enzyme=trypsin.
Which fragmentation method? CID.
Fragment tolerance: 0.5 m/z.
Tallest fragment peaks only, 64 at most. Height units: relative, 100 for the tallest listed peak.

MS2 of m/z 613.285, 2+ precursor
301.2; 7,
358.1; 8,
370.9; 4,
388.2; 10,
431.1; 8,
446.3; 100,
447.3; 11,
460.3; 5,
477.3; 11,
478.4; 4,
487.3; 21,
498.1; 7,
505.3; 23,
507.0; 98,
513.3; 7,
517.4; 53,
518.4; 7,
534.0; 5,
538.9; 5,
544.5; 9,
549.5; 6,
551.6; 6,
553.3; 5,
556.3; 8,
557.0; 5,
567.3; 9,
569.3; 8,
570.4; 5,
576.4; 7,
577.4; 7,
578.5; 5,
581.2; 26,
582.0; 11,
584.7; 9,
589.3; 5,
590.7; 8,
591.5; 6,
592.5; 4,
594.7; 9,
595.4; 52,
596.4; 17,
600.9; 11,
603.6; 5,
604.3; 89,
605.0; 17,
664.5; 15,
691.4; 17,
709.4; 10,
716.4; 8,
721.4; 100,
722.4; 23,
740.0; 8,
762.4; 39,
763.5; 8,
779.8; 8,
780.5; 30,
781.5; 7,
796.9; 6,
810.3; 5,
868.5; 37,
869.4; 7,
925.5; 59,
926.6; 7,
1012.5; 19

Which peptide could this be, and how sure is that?
GGVSGFGM(ox)APSSR
Reliability: 99%

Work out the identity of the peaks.
y4 = 446.3, y7 = 721.4, y10 2+ = 507.0, parent-H2O 2+ = 604.3, y9 = 925.5, y5 = 517.4, b9-H2O = 762.4, y8 = 868.5, b9 = 780.5, y7 isotope = 722.4, b6 = 505.3, b6-H2O = 487.3, y10 = 1012.5, b8-H2O = 691.4, y6 = 664.5, y4 isotope = 447.3, a6 = 477.3, b8 = 709.4, y11 2+ = 556.3, b9-H2O isotope = 763.5, b5 = 358.1, y8 isotope = 869.4, b4 = 301.2, y9 isotope = 926.6, b9 isotope = 781.5, y5 isotope = 518.4